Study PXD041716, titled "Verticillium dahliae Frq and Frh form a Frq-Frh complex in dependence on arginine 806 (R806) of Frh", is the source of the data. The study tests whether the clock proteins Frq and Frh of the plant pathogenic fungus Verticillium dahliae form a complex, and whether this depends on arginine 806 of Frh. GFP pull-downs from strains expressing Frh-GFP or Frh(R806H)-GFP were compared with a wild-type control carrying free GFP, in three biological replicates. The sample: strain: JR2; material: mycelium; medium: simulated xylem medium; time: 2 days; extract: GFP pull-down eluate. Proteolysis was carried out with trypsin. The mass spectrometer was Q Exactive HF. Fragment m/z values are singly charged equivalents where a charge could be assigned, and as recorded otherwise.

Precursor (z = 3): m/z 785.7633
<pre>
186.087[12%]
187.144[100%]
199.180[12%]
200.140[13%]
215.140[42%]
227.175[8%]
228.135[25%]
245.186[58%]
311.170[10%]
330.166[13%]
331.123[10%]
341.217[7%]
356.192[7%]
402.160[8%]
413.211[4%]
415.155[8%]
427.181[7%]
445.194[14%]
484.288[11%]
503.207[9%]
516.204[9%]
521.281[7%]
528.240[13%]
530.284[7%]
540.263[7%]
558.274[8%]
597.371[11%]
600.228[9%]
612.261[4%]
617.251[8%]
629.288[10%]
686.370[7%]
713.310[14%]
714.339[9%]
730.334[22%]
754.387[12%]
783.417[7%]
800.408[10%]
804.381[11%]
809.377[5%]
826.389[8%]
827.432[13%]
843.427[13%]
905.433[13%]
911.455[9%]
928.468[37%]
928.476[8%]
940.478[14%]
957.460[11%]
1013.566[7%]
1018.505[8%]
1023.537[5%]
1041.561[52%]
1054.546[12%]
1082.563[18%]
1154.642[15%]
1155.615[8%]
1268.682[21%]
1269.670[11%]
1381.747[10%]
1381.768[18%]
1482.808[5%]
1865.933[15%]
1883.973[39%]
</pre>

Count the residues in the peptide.
Number of residues: 21.

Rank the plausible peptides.
TIDDLKNQILNLTTDNANILL, probability 0.99

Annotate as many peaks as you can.
186.087 is internal NA; 187.144 is a2+; 200.140 is internal LN-CO; 215.140 is b2+; 227.175 is y2-H2O+; 228.135 is internal LN; 245.186 is y2+; 330.166 is b3+; 331.123 is internal TDN; 341.217 is internal ILN; 356.192 is internal NQI; 402.160 is internal TDNA; 413.211 is internal NANI; 415.155 is internal DNAN; 427.181 is b4-H2O+; 445.194 is b4+; 484.288 is internal LKNQ; 521.281 is b9++; 530.284 is a5+; 540.263 is b5-H2O+; 558.274 is b5+; 686.370 is b6+; 783.417 is b14-H2O++; 800.408 is b7+; 911.455 is b8-NH3+; 928.476 is b8+; 1013.566 is y18++; 1023.537 is b9-H2O+; 1041.561 is b9+; 1154.642 is b10+; 1268.682 is b11+; 1381.768 is b12+; 1482.808 is b13+; 1865.933 is b17-H2O+; 1883.973 is b17+